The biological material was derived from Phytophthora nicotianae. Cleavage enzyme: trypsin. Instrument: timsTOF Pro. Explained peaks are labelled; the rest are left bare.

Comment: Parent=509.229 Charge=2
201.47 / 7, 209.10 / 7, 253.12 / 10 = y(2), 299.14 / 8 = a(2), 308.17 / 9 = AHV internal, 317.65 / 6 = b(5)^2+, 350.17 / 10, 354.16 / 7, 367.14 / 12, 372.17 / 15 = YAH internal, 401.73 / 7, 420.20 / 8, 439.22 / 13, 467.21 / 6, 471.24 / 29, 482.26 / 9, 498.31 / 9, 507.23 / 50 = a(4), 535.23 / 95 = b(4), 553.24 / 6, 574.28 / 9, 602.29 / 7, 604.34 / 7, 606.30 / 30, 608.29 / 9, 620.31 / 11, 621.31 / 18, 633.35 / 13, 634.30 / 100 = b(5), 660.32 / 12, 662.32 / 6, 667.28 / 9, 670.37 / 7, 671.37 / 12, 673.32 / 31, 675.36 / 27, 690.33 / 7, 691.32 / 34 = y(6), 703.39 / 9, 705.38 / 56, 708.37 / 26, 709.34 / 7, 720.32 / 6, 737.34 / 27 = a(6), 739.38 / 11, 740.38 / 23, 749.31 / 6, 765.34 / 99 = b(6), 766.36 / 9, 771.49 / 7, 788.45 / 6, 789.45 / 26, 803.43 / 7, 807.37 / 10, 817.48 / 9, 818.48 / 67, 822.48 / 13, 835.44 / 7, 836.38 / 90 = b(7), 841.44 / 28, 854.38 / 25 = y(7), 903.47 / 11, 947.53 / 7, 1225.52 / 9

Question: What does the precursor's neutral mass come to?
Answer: Result 1016.443 Da; calc: (m/z − 1.00728) × 2.

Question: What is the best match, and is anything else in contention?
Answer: YYAHVMAY (0.99)

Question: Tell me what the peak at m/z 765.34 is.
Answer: m/z: 765.34 | Ion: b(6) | Description: the first 6 residues (YYAHVM), charge 1+

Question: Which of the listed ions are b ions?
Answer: b4, b5, b6 and b7.

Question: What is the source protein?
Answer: Twitchin (AM587_10015214, A0A0W8D3X8), residues 2015 to 2022; it is shared, with other genes numbering 7.